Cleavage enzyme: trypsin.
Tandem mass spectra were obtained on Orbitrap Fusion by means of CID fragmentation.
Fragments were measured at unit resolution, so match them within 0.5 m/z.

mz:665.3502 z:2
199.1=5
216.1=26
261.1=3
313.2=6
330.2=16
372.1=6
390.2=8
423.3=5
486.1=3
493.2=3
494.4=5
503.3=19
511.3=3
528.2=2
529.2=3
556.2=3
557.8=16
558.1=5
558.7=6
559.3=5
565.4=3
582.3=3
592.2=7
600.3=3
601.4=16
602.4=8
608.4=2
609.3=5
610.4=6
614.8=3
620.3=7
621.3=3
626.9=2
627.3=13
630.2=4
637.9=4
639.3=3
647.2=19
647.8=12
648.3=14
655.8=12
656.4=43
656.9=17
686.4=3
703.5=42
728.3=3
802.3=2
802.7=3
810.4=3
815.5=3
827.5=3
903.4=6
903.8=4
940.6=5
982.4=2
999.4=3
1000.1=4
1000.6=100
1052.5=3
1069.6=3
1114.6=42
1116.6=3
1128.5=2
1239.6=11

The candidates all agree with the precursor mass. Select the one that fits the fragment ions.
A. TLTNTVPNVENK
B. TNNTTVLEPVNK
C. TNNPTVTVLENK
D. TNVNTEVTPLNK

The answer is C.

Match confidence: 99%
Peaks accounted for: b(2)-NH3 = 199.1; b(2) = 216.1; y(2) = 261.1; b(3)-NH3 = 313.2; b(3) = 330.2; y(3)-H2O = 372.1; y(3) = 390.2; y(4) = 503.3; b(5)-NH3 = 511.3; b(5) = 528.2; y(10)++ = 557.8; y(5) = 602.4; b(6)-H2O = 609.3; b(6)-NH3 = 610.4; y(11)++ = 614.8; b(6) = 627.3; precursor-H2O++ = 656.4; y(6)-NH3 = 686.4; y(6) = 703.5; b(7) = 728.3; b(8)-NH3 = 810.4; b(8) = 827.5; b(9) = 940.6; y(9) = 1000.6; b(10)-NH3 = 1052.5; b(10) = 1069.6; y(10) = 1114.6